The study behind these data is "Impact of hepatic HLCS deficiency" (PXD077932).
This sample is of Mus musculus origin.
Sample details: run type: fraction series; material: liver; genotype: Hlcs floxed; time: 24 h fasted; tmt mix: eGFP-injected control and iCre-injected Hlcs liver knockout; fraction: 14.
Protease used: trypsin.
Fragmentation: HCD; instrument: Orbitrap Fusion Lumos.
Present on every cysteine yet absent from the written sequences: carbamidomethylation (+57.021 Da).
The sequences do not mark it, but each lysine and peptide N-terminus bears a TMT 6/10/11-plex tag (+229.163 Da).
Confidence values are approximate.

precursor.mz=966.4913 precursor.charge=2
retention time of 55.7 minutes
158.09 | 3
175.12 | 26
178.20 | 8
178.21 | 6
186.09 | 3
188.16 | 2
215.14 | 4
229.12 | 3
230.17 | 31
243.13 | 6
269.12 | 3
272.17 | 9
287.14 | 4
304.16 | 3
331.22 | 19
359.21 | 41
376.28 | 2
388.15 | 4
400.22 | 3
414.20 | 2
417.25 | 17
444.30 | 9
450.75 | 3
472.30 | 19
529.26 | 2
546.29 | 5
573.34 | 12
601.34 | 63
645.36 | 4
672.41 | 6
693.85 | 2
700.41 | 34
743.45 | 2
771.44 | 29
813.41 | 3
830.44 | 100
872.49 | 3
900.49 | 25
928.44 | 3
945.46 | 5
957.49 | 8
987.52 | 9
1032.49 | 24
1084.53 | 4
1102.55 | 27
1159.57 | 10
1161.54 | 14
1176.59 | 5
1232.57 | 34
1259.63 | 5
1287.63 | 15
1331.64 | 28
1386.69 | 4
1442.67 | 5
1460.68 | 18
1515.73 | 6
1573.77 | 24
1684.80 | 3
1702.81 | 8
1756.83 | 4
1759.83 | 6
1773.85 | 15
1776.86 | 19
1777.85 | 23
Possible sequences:
  ELEVAESDGQVELER, 99%
PTMs: only the fixed ones; Formula: C78[13C]4H135N20[15N]O32; Error: -0.3 ppm; Bond coverage: 14 of 14; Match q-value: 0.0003; Order not shown by the fragments: none
Fragment ions: 158.09 -> y(1)-NH3, 175.12 -> y(1), 186.09 -> internal GQ, 215.14 -> internal LE-CO, 229.12 -> internal EV, 230.17 -> intact tag, 243.13 -> internal LE, 287.14 -> y(2)-NH3, 304.16 -> y(2), 331.22 -> a(1), 359.21 -> b(1), 388.15 -> internal SDGQ, 400.22 -> y(3)-NH3, 414.20 -> internal GQVE, 417.25 -> y(3), 444.30 -> a(2), 472.30 -> b(2), 529.26 -> y(4)-NH3, 546.29 -> y(4), 573.34 -> a(3), 601.34 -> b(3), 645.36 -> y(5), 672.41 -> a(4), 700.41 -> b(4), 743.45 -> a(5), 771.44 -> b(5), 813.41 -> y(7)-NH3, 830.44 -> y(7), 872.49 -> a(6), 900.49 -> b(6), 928.44 -> y(8)-NH3, 945.46 -> y(8), 957.49 -> precursor-H2O^2, 987.52 -> b(7), 1032.49 -> y(9), 1084.53 -> b(8)-H2O, 1102.55 -> b(8), 1159.57 -> b(9), 1161.54 -> y(10), 1232.57 -> y(11), 1259.63 -> a(10), 1287.63 -> b(10), 1331.64 -> y(12), 1386.69 -> b(11), 1442.67 -> y(13)-H2O, 1460.68 -> y(13), 1515.73 -> b(12), 1573.77 -> y(14)